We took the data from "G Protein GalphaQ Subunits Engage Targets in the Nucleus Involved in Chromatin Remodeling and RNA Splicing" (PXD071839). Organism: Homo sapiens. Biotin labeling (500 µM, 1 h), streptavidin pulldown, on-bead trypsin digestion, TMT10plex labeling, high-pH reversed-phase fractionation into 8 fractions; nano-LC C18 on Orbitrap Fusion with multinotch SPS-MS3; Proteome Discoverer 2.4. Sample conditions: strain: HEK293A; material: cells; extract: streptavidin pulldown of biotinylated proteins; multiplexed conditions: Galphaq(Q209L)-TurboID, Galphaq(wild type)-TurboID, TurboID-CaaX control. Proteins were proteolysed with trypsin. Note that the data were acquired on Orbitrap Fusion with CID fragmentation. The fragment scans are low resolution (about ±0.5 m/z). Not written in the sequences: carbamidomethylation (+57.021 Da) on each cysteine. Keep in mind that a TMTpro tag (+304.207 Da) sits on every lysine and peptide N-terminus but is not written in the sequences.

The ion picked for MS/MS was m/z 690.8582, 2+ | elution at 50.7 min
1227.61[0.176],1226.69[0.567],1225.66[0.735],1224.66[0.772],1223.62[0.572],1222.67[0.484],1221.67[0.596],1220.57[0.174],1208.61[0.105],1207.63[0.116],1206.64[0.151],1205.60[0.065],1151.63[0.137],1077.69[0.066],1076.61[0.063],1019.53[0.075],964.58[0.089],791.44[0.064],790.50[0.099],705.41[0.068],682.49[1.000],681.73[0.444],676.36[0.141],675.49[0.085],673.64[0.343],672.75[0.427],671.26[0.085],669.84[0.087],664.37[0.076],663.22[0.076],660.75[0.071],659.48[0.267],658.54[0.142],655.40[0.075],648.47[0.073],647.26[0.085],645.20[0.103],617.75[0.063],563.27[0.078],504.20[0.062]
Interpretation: GSNLNSSGANR - 99%
Modified residues: only the fixed ones | Molecular formula: C48[13C]7H94N18[15N]2O21 | Theoretical neutral mass: 1379.7078 Da | Precursor mass error: -4.3 ppm | Explained intensity: 20% | Backbone bonds with an ion: 7 of 10 | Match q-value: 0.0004 | Source protein: Ubinuclein-2 (UBN2, Q6ZU65) | Taxon: Homo sapiens | Order taken from the database: S2-N3, G8-N10
Explained peaks:
504.20: y5
563.27: b3
658.54: b4-H2O
659.48: b4-NH3
676.36: b4
681.73: parent-H2O++
705.41: y7
790.50: b5
791.44: b5 iso1
964.58: b7
1019.53: y10
1206.64: b10
1207.63: b10 iso1